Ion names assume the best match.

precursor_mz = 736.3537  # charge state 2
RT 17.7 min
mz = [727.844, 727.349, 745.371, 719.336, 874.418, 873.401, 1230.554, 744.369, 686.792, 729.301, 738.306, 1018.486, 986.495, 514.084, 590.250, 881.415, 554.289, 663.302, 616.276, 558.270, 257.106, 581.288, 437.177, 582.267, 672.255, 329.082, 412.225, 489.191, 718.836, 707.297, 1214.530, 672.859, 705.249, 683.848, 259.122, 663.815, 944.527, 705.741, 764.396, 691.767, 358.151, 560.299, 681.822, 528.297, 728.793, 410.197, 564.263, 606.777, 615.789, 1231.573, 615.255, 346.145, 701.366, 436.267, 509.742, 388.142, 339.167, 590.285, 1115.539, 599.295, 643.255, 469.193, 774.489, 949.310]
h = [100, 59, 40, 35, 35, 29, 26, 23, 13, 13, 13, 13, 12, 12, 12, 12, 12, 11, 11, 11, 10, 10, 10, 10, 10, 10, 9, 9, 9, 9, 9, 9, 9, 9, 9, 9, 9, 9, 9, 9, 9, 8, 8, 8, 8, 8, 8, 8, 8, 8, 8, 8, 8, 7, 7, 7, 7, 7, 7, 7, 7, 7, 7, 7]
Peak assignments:
* 412.225 = y3
* 469.193 = b4-NH3
* 558.270 = y9++
* 581.288 = b5-H2O
* 582.267 = b5-NH3
* 599.295 = b5
* 606.777 = y10-H2O++
* 615.789 = y10++
* 663.302 = b11++
* 663.815 = y11-NH3++
* 727.349 = precursor-H2O++
* 727.844 = precursor-NH3++
* 744.369 = y6
* 873.401 = y7
* 986.495 = y8
* 1115.539 = y9
* 1230.554 = y10
Plausible peptides:
1) QIDELEGQFHQK - near certain
Modifications: none | Precursor error: -11.9 ppm | Intensity explained: 40% | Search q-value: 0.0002 | Neutral mass: 1470.693 Da | Stretches of unproven order: Q1-I2, G7-F9, H10-Q11

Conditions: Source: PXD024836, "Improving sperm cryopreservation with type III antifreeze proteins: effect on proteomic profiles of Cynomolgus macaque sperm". Sample details: organism: Macaca fascicularis; material: sperm. Proteins were digested with trypsin. Instrument = timsTOF Pro.